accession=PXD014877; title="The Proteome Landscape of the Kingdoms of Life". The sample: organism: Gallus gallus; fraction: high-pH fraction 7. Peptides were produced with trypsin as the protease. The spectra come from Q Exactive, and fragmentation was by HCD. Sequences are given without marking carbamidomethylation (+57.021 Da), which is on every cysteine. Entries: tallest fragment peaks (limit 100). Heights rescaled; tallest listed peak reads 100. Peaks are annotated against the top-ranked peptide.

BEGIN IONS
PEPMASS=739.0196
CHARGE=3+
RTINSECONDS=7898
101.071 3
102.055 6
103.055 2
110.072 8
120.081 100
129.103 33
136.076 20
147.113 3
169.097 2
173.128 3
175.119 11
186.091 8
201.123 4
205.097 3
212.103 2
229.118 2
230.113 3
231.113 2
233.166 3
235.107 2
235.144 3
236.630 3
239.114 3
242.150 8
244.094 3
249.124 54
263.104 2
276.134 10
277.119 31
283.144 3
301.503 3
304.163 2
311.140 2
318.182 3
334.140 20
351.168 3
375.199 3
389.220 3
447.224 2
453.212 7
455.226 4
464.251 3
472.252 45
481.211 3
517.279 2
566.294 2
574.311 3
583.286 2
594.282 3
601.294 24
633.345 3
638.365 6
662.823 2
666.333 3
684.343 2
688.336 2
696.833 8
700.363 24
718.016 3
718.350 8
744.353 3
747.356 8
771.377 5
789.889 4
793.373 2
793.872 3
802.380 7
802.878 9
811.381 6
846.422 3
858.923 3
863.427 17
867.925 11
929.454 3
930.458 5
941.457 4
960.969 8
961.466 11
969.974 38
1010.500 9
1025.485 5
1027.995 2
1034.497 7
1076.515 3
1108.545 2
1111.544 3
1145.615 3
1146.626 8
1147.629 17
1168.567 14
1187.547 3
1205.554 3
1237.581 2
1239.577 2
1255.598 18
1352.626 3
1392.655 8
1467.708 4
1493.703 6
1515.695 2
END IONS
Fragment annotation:
immonium Q 101.07
immonium E 102.06
immonium H 110.07
immonium F 120.08
immonium Y 136.08
int(PA) 169.10
y1 175.12
int(VE-28) 201.12
int(GF) 205.10
int(QT-18) 212.10
int(VE) 229.12
int(QT) 230.11
y4^2 236.63
int(TH) 239.11
int(IQ) 242.15
a2 249.12
b2 277.12
int(FY-28) 283.14
y2 304.16
int(FY) 311.14
int(GFI) 318.18
b3 334.14
y3 375.20
int(FIQ) 389.22
int(EGFI) 447.22
a4 453.21
y4-17 455.23
y4 472.25
b4 481.21
y5-18 583.29
y5 601.29
y12^2 696.83
y6 700.36
y13^2 747.36
y14-18^2 802.38
y14-17^2 802.88
y14^2 811.38
y15-18^2 858.92
y7 863.43
y15^2 867.93
y16^2 941.46
y17-18^2 960.97
y17-17^2 961.47
y17^2 969.97
y8 1010.50
y18-18^2 1025.49
y18^2 1034.50
y9 1111.54
y10 1168.57
b11-18 1187.55
b11 1205.55
y11-18 1237.58
y11 1255.60
b12 1352.63
y12 1392.66
y13 1493.70
b13 1515.70
Sequences that fit:
1. FEGFIQTHSGTFYVEPAER - 0.99
Modifications: none | Chemical formula: C102H143N25O31 | Theoretical neutral mass: 2214.0382 Da | Intensity explained: 76% | Cleavages seen: 18 of 18 | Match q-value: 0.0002